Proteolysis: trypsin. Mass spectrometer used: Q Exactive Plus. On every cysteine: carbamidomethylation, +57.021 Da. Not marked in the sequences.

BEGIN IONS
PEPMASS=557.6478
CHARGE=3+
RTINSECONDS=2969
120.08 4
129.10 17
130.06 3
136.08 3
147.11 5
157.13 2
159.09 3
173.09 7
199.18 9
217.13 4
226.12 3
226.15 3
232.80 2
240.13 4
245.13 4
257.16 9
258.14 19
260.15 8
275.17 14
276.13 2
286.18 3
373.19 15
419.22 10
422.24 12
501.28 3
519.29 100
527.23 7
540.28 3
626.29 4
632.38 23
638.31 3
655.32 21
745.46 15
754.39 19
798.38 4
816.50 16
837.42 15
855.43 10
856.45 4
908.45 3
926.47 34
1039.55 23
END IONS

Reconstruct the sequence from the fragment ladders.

With m/z 557.6478 and charge 3+, the precursor has a neutral mass of 1669.922 Da.

With water plus a proton (19.018) as the starting point, the y ladder from the C-terminus reads:
y1 147.11: +128.09 = K
y2 275.17: +128.06 = Q
y3 422.24: +147.07 = F
y4 519.29: +97.05 = P
y5 632.38: +113.09 = L/I
y6 745.46: +113.08 = L/I
y7 816.50: +71.04 = A
Whole peptide (MH+) minus the last y ion: 854.43 = a gap that this step does not resolve

Series: b; read from: N-terminus; start: a proton (1.007):
b2 226.15: +225.14 = a gap that could be K + P
b4 540.28: +314.13 = a gap that could be Q + W
b5 655.32: +115.04 = D
b6 754.39: +99.07 = V
b7 855.43: +101.04 = T
b8 926.47: +71.04 = A
b9 1039.55: +113.08 = L/I

Combined: {225.14}{314.13}DVTALLPFQK. These steps give only the mass of each gap. I and L are not distinguished.

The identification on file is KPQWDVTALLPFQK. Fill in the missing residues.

KP weighs 225.148, for the gap of 225.14.
QW weighs 314.138, for the gap of 314.13.
Its calculated mass is 1669.919 Da, and the precursor gives 1669.922.

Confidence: 0.99
Ions assigned:
120.08	immonium F
129.10	y1-H2O
147.11	y1
159.09	immonium W
173.09	internal TA
217.13	internal PF-CO
226.12	internal PQ
226.15	b2
245.13	internal PF
257.16	y2-H2O
258.14	y2-NH3
260.15	y4^2
275.17	y2
276.13	internal FQ
373.19	internal PFQ
419.22	b7-H2O^2
422.24	y3
501.28	y4-H2O
519.29	y4
540.28	b4
626.29	internal PQWDV
632.38	y5
655.32	b5
745.46	y6
754.39	b6
816.50	y7
837.42	b7-H2O
855.43	b7
908.45	b8-H2O
926.47	b8
1039.55	b9